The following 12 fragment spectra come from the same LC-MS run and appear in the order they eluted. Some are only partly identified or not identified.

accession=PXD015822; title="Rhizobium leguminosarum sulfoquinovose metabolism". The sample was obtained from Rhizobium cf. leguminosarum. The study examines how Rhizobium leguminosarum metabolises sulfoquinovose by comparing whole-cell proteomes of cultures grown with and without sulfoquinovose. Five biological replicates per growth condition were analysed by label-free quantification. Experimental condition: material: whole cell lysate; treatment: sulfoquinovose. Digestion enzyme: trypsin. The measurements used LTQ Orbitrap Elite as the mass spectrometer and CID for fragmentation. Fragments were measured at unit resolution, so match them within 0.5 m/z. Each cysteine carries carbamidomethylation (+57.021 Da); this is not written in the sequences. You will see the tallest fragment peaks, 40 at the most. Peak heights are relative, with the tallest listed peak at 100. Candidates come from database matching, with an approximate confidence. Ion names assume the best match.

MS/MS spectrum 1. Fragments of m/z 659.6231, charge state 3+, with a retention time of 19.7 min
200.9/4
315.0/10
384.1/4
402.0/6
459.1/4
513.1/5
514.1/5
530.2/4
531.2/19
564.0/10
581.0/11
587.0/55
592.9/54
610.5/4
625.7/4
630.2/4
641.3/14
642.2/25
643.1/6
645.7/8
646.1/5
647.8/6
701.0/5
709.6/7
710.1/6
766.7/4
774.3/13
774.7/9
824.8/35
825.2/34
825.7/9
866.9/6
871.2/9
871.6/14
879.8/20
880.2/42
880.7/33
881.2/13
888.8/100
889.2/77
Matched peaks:
564.0	y10²⁺
645.7	y11²⁺
710.1	y12²⁺
774.3	y13²⁺
824.8	y14²⁺
888.8	y15²⁺
592.9	y15³⁺
866.9	b15²⁺
879.8	y15-H2O²⁺
Candidate: TVQTEQYSDHSANRDPE, confident
Modified residues: none | Calculated mass: 1975.8508 Da | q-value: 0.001 | Measured neutral mass: 1975.847 Da

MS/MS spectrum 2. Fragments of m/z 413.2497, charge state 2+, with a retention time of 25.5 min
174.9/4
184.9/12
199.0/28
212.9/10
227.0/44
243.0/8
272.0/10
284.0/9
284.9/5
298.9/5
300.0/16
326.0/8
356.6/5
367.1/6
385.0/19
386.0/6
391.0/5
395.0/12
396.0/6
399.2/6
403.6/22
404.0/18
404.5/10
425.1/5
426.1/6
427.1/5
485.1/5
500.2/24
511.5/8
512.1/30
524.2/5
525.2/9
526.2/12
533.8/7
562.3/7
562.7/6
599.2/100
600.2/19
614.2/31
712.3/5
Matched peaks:
174.9	y1
272.0	y2
386.0	y3
500.2	y4
599.2	y5
300.0	y5²⁺
712.3	y6
356.6	y6²⁺
227.0	b2
326.0	b3
199.0	a2
526.2	a5
404.0	prec-H2O²⁺
600.2	y5 isotope
Candidate: LLVNNPR, tentative; else ILVNNPR, tentative
Leucine and isoleucine cannot be told apart here.
Measured neutral mass: 824.485 Da

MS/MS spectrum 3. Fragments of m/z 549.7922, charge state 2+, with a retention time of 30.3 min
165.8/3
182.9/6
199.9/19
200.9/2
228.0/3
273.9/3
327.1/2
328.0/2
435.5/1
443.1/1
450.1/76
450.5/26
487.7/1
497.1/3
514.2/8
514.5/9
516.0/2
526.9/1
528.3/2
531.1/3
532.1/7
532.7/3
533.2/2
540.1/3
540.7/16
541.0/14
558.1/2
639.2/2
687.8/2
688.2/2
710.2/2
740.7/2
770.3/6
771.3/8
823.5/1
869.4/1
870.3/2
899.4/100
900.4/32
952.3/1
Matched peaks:
558.1	y5
899.4	y8
450.1	y8²⁺
514.5	y9²⁺
199.9	b2
952.3	b9
540.1	y5-H2O
182.9	b2-NH3
540.7	prec-H2O²⁺
900.4	y8 isotope
Candidate: AQPEDIGQLK, tentative
Measured neutral mass: 1097.570 Da

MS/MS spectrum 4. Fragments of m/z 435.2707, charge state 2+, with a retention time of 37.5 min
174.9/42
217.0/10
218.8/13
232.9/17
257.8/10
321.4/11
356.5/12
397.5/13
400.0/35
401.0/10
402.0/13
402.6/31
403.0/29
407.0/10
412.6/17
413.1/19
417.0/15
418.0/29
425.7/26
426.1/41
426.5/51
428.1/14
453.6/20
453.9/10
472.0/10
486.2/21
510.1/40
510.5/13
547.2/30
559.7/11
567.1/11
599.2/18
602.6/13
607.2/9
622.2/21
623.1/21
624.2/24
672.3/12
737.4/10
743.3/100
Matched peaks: no assignments
Candidate: no peptide assigned
Measured neutral mass: 868.527 Da

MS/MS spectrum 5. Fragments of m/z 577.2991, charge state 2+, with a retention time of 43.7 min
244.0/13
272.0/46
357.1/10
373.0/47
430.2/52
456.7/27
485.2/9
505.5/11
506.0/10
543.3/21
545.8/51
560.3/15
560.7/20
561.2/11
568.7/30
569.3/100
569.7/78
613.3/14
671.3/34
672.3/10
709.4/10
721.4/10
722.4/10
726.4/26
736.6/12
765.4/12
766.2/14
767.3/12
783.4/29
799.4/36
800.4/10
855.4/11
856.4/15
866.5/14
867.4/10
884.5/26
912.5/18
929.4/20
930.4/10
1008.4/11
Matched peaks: no assignments
Candidate: no reliable match
Measured neutral mass: 1152.584 Da

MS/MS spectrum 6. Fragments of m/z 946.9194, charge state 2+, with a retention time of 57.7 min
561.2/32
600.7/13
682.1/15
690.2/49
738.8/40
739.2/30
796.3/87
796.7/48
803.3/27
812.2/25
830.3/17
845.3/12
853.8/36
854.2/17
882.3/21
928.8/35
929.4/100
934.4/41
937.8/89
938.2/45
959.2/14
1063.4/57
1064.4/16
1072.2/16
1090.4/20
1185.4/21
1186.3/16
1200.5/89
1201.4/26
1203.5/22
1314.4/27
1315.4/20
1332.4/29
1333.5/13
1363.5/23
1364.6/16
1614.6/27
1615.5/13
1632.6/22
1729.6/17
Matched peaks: no assignments
Candidate: not identified
Measured neutral mass: 1891.824 Da

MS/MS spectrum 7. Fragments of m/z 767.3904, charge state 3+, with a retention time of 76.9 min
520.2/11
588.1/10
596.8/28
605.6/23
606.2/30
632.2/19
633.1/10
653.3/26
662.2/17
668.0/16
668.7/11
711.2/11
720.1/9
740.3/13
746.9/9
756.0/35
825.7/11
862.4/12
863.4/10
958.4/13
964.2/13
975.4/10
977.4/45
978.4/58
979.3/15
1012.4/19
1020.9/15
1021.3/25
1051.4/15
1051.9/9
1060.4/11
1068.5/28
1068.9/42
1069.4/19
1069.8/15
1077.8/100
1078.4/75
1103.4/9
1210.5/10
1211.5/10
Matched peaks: no assignments
Candidate: no confident match
Measured neutral mass: 2299.149 Da

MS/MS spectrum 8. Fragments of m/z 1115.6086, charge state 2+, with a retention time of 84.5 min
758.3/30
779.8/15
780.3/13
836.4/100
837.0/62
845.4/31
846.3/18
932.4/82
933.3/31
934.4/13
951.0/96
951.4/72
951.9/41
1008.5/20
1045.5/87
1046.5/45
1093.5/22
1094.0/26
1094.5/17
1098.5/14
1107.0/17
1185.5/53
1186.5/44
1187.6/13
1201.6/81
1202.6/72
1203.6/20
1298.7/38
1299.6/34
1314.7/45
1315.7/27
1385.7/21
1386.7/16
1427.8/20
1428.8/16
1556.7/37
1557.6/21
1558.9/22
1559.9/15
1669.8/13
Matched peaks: no assignments
Candidate: none found
Measured neutral mass: 2229.203 Da

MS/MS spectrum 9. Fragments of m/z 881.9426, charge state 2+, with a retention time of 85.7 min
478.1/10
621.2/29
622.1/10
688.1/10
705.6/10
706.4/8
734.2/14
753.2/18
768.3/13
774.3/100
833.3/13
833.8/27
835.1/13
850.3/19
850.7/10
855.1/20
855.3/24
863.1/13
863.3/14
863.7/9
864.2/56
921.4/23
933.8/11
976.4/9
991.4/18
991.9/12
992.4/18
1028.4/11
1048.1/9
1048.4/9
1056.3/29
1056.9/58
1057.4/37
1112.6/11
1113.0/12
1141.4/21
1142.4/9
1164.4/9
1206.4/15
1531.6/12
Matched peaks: no assignments
Candidate: no confident match
Measured neutral mass: 1761.871 Da

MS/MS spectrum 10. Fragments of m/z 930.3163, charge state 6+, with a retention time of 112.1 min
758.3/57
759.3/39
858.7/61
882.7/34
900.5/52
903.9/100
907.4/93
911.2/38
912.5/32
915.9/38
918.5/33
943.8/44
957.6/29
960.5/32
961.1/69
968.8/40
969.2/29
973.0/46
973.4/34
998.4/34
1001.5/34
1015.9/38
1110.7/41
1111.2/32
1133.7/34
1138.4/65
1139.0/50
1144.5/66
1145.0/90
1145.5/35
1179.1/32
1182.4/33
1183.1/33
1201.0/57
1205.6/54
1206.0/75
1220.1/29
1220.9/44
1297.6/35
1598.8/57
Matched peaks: no assignments
Candidate: no reliable match
Measured neutral mass: 5575.854 Da

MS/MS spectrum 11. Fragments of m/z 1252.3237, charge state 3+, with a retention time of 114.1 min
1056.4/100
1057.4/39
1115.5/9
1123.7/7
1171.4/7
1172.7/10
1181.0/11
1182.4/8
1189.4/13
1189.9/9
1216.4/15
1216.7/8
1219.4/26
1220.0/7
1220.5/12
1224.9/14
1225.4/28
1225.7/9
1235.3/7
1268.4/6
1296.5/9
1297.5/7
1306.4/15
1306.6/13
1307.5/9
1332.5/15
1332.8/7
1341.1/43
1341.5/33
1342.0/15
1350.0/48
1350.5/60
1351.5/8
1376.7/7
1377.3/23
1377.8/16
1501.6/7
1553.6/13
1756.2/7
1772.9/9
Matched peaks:
1056.4	y10
1219.4	y11
1306.4	y12
1182.4	b10
1189.4	b23²⁺
1225.4	b24²⁺
1268.4	b25²⁺
1350.5	b26²⁺
1553.6	b30²⁺
1376.7	b12-H2O
1341.1	b26-H2O²⁺
1216.4	b24-NH3²⁺ or b24-H2O²⁺
1057.4	y10 isotope
Candidate: QKPILQVPDYPDAAALAATEATLASYPPLVFAGEAR, tentative
Measured neutral mass: 3753.949 Da

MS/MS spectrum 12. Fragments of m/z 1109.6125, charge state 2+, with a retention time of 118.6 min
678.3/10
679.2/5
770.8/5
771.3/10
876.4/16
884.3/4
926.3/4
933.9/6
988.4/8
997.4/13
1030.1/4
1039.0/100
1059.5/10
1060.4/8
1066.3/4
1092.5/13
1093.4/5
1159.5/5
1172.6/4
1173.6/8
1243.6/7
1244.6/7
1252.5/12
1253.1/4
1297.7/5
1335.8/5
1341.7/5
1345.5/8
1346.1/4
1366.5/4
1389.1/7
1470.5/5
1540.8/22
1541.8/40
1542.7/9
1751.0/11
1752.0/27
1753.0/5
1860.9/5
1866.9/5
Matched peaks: no assignments
Candidate: unknown
Measured neutral mass: 2217.210 Da